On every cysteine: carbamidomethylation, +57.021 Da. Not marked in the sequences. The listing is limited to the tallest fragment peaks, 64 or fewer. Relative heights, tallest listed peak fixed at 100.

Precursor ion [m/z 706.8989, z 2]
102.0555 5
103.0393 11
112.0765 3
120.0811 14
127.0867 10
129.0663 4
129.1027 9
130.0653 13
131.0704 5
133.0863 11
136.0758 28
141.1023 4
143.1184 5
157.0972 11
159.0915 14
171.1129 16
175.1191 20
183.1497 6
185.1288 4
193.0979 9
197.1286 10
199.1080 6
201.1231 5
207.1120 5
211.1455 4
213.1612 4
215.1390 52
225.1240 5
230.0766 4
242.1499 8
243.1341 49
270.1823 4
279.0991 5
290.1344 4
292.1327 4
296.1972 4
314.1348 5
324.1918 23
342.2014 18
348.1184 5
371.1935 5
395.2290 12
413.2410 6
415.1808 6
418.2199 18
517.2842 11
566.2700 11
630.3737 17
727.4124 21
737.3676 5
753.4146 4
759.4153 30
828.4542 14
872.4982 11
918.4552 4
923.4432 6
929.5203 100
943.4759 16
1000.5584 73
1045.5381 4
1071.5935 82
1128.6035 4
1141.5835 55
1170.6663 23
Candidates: {"EIVAAGLELVGWR": 0.99}
PTMs: none; Formula: C65H105N17O18; Monoisotopic mass: 1411.7823 Da; Mass error: +0.6 ppm; Share of listed intensity explained: 66%; Bond coverage: 10 of 12
Peak identities: 102.0555 -> a1+; 129.0663 -> AG internal; 129.1027 -> VG-CO internal; 143.1184 -> VA-CO internal; 157.0972 -> VG internal; 159.0915 -> Imm-W; 171.1129 -> VA internal; 175.1191 -> y1+; 213.1612 -> IV internal; 215.1390 -> a2+; 225.1240 -> b2-H2O+; 242.1499 -> VAA internal; 243.1341 -> b2+; 270.1823 -> LVG internal; 324.1918 -> b3-H2O+; 342.2014 -> b3+; 371.1935 -> AGLE internal; 395.2290 -> b4-H2O+; 413.2410 -> b4+; 418.2199 -> y3+; 517.2842 -> y4+; 630.3737 -> y5+; 759.4153 -> y6+; 872.4982 -> y7+; 929.5203 -> y8+; 1000.5584 -> y9+; 1071.5935 -> y10+; 1170.6663 -> y11+

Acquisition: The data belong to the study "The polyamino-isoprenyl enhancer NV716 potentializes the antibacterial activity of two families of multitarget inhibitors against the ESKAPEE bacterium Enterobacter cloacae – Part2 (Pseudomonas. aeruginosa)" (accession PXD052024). Sample from Pseudomonas aeruginosa BWHPSA046. The sample: strain: PAO1; material: total cell lysate; extract: streptavidin enrichment of desthiobiotin-clicked proteins. Digestion protease: trypsin. Mass spectrometer: Q Exactive Plus. The software merged each recognised isotope cluster into one peak at charge 1.